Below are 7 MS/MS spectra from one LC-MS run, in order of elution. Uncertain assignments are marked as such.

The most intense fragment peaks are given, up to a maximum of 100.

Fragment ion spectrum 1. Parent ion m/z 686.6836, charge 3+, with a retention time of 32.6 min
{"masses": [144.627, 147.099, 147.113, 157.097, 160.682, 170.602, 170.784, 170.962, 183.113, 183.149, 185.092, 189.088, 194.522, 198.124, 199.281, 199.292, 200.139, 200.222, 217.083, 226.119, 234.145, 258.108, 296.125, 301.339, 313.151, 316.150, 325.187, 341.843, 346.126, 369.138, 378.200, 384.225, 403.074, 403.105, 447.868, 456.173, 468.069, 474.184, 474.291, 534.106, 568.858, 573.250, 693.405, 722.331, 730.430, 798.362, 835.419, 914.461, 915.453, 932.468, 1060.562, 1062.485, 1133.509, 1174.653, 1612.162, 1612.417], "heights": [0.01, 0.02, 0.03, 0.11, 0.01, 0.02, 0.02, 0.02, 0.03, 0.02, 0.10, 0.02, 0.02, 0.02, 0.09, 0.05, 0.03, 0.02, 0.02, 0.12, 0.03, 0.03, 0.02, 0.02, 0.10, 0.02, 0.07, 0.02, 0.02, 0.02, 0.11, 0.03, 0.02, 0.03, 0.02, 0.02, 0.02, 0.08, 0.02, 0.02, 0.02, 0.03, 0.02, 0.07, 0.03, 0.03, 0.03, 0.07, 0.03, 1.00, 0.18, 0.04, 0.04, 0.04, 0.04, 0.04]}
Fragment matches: 147.113 -> y1, 157.097 -> a2, 185.092 -> b2, 189.088 -> int(SE-CO), 198.124 -> int(PQ-CO), 217.083 -> int(SE), 226.119 -> int(PQ), 234.145 -> y2, 258.108 -> int(EQ), 296.125 -> b3-NH3, 313.151 -> b3, 316.150 -> int(VSE), 325.187 -> int(PQV), 346.126 -> int(SEE), 378.200 -> y4, 474.184 -> int(SEEQ), 722.331 -> y7, 835.419 -> y8, 914.461 -> y9-H2O, 932.468 -> y9, 1060.562 -> y10
Proposed peptide: SPQVSEEQIKPLNTESGSK, probability 99%

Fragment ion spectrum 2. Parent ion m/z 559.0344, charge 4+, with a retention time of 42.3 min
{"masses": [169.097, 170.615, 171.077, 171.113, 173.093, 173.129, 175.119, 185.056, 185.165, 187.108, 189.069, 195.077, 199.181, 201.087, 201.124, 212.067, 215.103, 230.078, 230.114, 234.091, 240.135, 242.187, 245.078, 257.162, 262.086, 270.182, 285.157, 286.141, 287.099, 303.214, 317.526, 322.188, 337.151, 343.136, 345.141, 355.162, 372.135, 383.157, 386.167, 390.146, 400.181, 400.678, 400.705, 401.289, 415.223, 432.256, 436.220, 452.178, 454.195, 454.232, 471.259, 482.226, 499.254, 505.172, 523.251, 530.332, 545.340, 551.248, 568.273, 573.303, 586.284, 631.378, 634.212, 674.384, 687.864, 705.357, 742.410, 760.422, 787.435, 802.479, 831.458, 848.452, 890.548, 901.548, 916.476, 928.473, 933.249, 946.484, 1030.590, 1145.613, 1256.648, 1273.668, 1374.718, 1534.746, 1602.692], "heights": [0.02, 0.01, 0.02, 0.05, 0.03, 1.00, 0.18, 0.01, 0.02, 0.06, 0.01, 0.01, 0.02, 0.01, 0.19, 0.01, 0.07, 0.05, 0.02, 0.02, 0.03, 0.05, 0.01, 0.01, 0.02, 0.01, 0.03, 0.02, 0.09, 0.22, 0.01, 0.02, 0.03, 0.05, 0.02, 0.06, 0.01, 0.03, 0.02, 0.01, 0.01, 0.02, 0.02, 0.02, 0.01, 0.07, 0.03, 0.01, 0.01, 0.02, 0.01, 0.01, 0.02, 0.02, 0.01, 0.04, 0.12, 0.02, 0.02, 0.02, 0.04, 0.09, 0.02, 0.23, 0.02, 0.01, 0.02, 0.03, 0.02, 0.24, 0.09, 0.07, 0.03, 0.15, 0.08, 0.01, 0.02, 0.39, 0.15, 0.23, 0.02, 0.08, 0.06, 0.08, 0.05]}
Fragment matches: 173.129 -> a2, 175.119 -> y1, 187.108 -> int(VD-CO), 201.124 -> b2, 215.103 -> int(VD), 230.078 -> int(DN), 230.114 -> int(TQ), 234.091 -> int(C(+57.02)T-CO), 245.078 -> int(DE), 262.086 -> int(C(+57.02)T), 285.157 -> int(NGL), 287.099 -> int(DNG), 303.214 -> y2, 345.141 -> int(TQD), 372.135 -> int(C(+57.02)TQ-H2O), 386.167 -> int(VDNG), 390.146 -> int(C(+57.02)TQ), 400.181 -> int(DNGL), 415.223 -> b4, 432.256 -> y3, 505.172 -> int(C(+57.02)TQD), 545.340 -> y4, 568.273 -> b6-H2O, 586.284 -> b6, 674.384 -> y5, 687.864 -> y11++, 802.479 -> y6, 901.548 -> y7, 1030.590 -> y8, 1145.613 -> y9, 1256.648 -> y10-NH3, 1273.668 -> y10, 1374.718 -> y11, 1534.746 -> y12
Proposed peptide: SIVDNGLC(+57.02)TQDEVKEIEKR, probability 99%
Further peaks fit a co-eluting peptide: AVDAETELLR, 2+, precursor 558.80. Ions: 171.113 -> b2, 286.141 -> b3, 401.289 -> y3, 530.332 -> y4, 631.378 -> y5, 760.422 -> y6, 831.458 -> y7, 946.484 -> y8

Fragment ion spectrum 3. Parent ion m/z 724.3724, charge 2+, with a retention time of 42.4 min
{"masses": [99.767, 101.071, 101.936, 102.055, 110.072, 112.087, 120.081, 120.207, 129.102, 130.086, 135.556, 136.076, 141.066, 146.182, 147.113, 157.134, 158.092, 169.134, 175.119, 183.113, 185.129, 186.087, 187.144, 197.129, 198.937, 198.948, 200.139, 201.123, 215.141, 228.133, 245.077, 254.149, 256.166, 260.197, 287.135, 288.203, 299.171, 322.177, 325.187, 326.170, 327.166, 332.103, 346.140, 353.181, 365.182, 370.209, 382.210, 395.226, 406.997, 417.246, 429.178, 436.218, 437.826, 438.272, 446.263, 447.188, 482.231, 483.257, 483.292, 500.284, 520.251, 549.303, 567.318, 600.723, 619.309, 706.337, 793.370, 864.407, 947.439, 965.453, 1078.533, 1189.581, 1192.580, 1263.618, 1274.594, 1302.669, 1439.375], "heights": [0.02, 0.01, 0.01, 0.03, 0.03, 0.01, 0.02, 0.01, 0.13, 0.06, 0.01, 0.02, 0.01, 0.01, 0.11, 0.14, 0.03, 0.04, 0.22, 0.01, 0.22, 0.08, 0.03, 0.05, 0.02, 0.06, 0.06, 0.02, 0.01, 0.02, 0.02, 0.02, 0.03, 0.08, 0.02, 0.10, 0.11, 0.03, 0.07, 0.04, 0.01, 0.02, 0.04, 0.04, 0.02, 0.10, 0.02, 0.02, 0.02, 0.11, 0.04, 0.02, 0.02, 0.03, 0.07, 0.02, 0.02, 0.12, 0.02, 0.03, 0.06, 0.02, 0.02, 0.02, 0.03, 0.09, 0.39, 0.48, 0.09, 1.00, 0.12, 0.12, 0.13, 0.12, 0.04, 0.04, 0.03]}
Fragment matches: 102.055 -> immonium E, 112.087 -> immonium R-NH3, 157.134 -> a2, 158.092 -> y1-NH3, 175.119 -> y1, 185.129 -> b2, 186.087 -> int(AN), 187.144 -> int(LT-CO), 197.129 -> int(LT-H2O), 200.139 -> int(NL-CO), 215.141 -> int(LT), 228.133 -> int(NL), 245.077 -> int(DE), 256.166 -> b3, 288.203 -> y2, 299.171 -> int(LAN), 353.181 -> b4-NH3, 370.209 -> b4, 417.246 -> y3, 483.292 -> b5, 567.318 -> b6-NH3, 619.309 -> y5, 706.337 -> y6, 793.370 -> y7, 864.407 -> y8, 947.439 -> y9-H2O, 965.453 -> y9, 1078.533 -> y10, 1192.580 -> y11, 1263.618 -> y12
Proposed peptide: ALANLTASSSDELR, probability 99%
Further peaks fit a co-eluting peptide: RFTDVPSTVGELK, 2+, precursor 724.89. Ions: 147.113 -> y1, 260.197 -> y2, 446.263 -> y4, 520.251 -> b4, 1189.581 -> b11, 1302.669 -> b12

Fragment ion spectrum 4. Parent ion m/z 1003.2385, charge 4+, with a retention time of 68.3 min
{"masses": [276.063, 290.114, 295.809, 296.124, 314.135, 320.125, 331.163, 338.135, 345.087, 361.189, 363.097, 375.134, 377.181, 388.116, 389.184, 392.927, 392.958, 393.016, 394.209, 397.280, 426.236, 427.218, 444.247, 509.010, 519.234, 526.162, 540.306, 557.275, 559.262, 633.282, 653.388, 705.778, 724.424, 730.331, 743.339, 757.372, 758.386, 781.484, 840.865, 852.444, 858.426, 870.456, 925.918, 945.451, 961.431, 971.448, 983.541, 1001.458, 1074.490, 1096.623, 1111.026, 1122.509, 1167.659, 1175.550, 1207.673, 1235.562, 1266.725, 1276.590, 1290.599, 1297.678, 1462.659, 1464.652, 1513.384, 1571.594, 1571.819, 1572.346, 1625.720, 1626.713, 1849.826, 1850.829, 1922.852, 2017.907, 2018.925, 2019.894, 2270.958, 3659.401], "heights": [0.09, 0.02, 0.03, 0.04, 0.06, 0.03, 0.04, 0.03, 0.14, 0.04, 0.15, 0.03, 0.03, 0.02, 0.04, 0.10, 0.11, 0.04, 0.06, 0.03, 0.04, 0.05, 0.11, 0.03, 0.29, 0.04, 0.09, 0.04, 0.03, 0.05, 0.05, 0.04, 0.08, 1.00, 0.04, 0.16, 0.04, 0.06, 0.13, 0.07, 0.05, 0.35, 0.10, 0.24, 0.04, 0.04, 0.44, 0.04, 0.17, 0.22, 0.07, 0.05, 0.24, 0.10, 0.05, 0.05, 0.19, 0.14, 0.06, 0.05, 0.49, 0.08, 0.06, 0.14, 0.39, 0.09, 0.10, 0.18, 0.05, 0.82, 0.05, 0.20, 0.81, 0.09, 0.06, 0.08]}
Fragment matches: 276.063 -> int(C(+57.02)D), 314.135 -> b3-NH3, 320.125 -> int(SYS-H2O), 331.163 -> b3, 338.135 -> int(SYS), 345.087 -> int(C(+57.02)DS-H2O), 363.097 -> int(C(+57.02)DS), 375.134 -> int(VC(+57.02)D), 389.184 -> int(PQY), 394.209 -> int(PAPQ), 397.280 -> int(LLAV), 426.236 -> b4-H2O, 427.218 -> b4-NH3, 444.247 -> b4, 519.234 -> y4, 526.162 -> int(C(+57.02)DSY), 540.306 -> b10-NH3++, 557.275 -> int(PAPQY), 633.282 -> y5, 653.388 -> int(PSEILL), 730.331 -> y6, 757.372 -> b7, 852.444 -> b8-H2O, 858.426 -> y7, 870.456 -> b8, 925.918 -> y16++, 945.451 -> y8, 961.431 -> y17++, 983.541 -> b9, 1001.458 -> y18-NH3++, 1074.490 -> y9, 1096.623 -> b10, 1167.659 -> b11, 1175.550 -> y10, 1266.725 -> b12, 1276.590 -> y11, 1462.659 -> y13, 1625.720 -> y14, 1626.713 -> y14 M+1, 1850.829 -> y16, 2018.925 -> y18
Proposed peptide: DSKLPSEILLAVC(+57.02)DSYSLPAPQYGETTESKPNPSC(+57.02)R, probability 99%

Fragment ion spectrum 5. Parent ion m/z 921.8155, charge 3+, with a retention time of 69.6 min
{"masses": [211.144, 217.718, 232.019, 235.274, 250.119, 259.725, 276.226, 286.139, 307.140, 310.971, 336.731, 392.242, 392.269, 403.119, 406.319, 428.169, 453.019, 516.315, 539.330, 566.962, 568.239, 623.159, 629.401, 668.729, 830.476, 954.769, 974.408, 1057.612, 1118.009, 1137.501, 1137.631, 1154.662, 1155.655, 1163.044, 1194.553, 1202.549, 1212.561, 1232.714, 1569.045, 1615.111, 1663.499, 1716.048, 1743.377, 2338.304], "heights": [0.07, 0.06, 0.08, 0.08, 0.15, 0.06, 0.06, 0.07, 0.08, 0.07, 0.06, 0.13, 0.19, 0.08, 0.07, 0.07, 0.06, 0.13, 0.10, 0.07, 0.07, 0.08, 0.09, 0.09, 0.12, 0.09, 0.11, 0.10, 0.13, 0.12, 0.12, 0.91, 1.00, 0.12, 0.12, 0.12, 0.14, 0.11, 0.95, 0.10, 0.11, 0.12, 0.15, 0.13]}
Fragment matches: 286.139 -> int(DGL), 516.315 -> y5, 568.239 -> b6-NH3, 629.401 -> y6, 830.476 -> y8, 1057.612 -> y10, 1137.631 -> y11-NH3, 1154.662 -> y11, 1194.553 -> b13-NH3
Proposed peptide: QGNDGLDGLGNLGPSTLPINSNLGLAQK, probability 60%

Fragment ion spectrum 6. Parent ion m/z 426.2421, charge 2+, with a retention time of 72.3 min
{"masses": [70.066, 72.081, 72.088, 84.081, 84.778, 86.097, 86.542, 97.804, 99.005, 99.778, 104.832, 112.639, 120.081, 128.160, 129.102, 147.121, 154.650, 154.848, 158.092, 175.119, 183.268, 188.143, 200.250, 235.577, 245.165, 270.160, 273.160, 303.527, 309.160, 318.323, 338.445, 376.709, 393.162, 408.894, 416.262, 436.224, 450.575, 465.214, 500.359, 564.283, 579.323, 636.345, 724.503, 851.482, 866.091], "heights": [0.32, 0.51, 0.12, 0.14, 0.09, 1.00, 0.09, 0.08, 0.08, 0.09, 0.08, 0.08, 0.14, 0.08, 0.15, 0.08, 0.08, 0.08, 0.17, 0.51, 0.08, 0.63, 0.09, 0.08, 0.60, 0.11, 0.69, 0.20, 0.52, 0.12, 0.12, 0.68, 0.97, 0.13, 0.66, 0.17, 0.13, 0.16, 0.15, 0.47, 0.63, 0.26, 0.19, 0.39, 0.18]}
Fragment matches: 84.081 -> immonium K-NH3, 86.097 -> immonium L/I, 158.092 -> y1-NH3, 175.119 -> y1, 245.165 -> a3, 273.160 -> b3, 416.262 -> y3, 436.224 -> b4, 564.283 -> b5, 579.323 -> y4, 636.345 -> y5
Proposed peptide: KSGYQLR, probability 99%

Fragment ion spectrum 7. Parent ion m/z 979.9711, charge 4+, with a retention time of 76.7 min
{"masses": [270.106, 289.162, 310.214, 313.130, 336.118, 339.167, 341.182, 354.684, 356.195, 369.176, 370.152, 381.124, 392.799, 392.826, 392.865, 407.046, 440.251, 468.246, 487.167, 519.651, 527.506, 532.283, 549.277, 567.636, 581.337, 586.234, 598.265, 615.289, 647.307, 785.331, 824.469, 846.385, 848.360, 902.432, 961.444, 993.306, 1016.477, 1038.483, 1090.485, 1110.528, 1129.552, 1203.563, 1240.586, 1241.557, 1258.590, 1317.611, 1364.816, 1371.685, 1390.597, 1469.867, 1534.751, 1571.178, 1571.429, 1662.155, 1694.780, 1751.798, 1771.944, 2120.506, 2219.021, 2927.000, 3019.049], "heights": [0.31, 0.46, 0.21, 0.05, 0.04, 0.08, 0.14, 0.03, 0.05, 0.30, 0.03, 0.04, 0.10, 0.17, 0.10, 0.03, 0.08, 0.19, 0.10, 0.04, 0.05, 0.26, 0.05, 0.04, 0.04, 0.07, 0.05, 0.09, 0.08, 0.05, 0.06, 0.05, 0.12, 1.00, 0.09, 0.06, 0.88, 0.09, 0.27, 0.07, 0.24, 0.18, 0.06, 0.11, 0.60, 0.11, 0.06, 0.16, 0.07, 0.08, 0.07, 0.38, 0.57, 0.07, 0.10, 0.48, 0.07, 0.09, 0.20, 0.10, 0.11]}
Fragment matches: 270.106 -> int(PGD), 289.162 -> y2, 310.214 -> int(PIV), 336.118 -> int(DYG), 369.176 -> int(VPGD), 381.124 -> int(GC(+57.02)Y), 468.246 -> int(PGDVV), 532.283 -> y4, 647.307 -> y5, 902.432 -> y8, 1016.477 -> y9, 1038.483 -> b9, 1129.552 -> y10, 1241.557 -> b11-NH3, 1258.590 -> b11, 1371.685 -> y12, 1534.751 -> y13, 1694.780 -> y14, 1751.798 -> y15, 2219.021 -> y20
Proposed peptide: FIYANNSIDYGMPIVPGDVVGC(+57.02)YLEINPSADKDNR, probability 90%

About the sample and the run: Sample source (organism): Schistosoma mansoni. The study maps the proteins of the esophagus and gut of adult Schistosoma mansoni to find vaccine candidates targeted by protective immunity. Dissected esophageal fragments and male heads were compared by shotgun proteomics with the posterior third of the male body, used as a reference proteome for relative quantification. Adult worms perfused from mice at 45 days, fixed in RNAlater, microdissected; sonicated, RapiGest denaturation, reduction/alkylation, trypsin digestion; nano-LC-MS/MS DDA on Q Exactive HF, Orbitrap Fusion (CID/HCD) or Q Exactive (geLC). The sample: material: esophageal fragment; time: adult, 45 days after mouse infection. Protease: trypsin.